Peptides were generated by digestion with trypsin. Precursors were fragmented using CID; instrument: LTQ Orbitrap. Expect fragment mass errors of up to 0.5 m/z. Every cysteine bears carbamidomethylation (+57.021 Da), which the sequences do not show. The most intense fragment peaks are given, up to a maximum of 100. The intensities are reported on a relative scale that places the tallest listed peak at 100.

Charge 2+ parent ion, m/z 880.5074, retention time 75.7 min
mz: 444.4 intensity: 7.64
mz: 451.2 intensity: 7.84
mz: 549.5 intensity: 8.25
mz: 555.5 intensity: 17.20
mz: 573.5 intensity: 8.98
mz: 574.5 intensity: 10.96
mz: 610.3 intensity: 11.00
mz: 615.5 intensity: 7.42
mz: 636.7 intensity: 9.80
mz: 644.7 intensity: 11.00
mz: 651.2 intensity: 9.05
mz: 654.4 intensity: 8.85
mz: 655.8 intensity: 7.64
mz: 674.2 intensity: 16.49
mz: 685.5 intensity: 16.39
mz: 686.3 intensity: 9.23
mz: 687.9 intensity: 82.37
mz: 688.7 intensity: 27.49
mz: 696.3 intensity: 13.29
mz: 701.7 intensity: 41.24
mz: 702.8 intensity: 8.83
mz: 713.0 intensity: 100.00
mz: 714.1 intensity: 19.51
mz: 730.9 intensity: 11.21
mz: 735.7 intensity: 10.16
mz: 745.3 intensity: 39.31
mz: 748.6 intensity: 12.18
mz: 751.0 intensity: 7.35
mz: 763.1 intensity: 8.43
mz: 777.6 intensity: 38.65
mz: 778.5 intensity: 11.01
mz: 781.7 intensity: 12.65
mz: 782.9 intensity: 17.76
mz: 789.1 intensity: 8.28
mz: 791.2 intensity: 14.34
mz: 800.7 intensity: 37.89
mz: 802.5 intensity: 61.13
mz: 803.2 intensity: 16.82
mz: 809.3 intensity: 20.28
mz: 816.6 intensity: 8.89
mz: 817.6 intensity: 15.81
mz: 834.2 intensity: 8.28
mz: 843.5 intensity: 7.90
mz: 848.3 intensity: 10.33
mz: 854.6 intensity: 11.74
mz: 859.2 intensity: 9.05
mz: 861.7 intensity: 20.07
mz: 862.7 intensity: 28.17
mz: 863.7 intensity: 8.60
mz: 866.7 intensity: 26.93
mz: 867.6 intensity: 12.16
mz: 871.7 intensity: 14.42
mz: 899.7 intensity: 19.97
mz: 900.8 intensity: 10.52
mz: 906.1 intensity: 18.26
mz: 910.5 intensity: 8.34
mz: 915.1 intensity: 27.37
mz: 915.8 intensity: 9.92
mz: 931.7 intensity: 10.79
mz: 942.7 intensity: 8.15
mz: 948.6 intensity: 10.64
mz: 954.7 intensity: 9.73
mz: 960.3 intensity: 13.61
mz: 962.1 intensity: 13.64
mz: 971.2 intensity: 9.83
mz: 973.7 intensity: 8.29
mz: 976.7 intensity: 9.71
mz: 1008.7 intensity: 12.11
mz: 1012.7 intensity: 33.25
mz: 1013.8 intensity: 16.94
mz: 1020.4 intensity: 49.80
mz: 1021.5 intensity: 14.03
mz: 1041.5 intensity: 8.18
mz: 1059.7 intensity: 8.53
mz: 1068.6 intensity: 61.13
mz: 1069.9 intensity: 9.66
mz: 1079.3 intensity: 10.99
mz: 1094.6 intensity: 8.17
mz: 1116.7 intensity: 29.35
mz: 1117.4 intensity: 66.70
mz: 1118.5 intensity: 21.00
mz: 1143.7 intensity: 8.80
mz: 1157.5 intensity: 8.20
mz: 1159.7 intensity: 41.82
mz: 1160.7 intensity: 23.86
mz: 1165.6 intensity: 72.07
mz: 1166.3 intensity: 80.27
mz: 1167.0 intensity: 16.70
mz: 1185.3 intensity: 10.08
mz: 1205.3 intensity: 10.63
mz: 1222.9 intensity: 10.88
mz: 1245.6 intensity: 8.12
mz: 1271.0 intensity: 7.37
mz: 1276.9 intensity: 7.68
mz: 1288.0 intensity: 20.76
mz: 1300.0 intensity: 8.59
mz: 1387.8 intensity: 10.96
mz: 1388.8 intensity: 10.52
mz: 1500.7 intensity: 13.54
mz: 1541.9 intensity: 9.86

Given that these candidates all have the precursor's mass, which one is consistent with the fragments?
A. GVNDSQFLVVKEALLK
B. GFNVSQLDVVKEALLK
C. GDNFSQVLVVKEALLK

Answer: A (GVNDSQFLVVKEALLK).

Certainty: confident, 99%
Ions assigned: {"444.4": "y4", "573.5": "y5", "644.7": "y11 2+", "687.9": "y12 2+", "701.7": "y6", "702.8": "y6 isotope", "748.6": "b7", "751.0": "b14 2+", "800.7": "y7", "802.5": "y14 2+", "843.5": "b8-H2O", "861.7": "b8", "871.7": "precursor-H2O 2+", "899.7": "y8", "900.8": "y8 isotope", "942.7": "b9-H2O", "1012.7": "y9", "1013.8": "y9 isotope", "1059.7": "b10", "1159.7": "y10", "1160.7": "y10 isotope", "1271.0": "y11-NH3", "1288.0": "y11", "1387.8": "b13", "1388.8": "b13 isotope"}